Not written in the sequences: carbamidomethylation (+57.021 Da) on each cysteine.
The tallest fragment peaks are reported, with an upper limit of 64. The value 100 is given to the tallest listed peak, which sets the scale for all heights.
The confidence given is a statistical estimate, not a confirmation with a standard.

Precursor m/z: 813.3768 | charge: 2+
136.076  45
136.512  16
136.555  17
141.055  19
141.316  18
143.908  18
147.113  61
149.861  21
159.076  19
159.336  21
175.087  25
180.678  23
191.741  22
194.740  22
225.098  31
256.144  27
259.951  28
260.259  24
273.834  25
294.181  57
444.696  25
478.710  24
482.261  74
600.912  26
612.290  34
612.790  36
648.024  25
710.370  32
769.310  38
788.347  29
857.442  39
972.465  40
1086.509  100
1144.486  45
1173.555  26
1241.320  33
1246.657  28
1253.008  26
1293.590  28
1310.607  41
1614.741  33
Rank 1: SDLSHNDFLDSTFK [near certain]
Chemical formula: C71H104N18O26
Precursor mass error: +1.3 ppm
Intensity explained: 48%
Protein match: Pentapeptide repeat protein (Fjoh_0182, A5FNJ8)
Species: Flavobacterium johnsoniae
Residues the ladder does not order: S1-L3, L9-D10, S11-T12
Assignments:
136.076  45 "n/a"
136.512  16 "n/a"
136.555  17 "n/a"
141.055  19 "n/a"
141.316  18 "n/a"
143.908  18 "n/a"
147.113  61 "y1"
149.861  21 "n/a"
159.076  19 "n/a"
159.336  21 "n/a"
175.087  25 "n/a"
180.678  23 "n/a"
191.741  22 "n/a"
194.740  22 "n/a"
225.098  31 "SH internal"
256.144  27 "n/a"
259.951  28 "n/a"
260.259  24 "n/a"
273.834  25 "n/a"
294.181  57 "y2"
444.696  25 "n/a"
478.710  24 "n/a"
482.261  74 "y4"
600.912  26 "n/a"
612.290  34 "y10^2+"
612.790  36 "y10^2+ 13C"
648.024  25 "n/a"
710.370  32 "y6"
769.310  38 "b7"
788.347  29 "n/a"
857.442  39 "y7"
972.465  40 "y8"
1086.509  100 "y9"
1144.486  45 "b10"
1173.555  26 "n/a"
1241.320  33 "n/a"
1246.657  28 "n/a"
1253.008  26 "n/a"
1293.590  28 "n/a"
1310.607  41 "y11"
1614.741  33 "n/a"

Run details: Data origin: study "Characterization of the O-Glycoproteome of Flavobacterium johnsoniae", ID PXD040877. The sample was taken from Flavobacterium johnsoniae UW101. Sample conditions: strain: UW101; extract: SDS-PAGE gel bands, trypsin digest. Proteolysis was carried out with trypsin. Recorded on Orbitrap Fusion Lumos.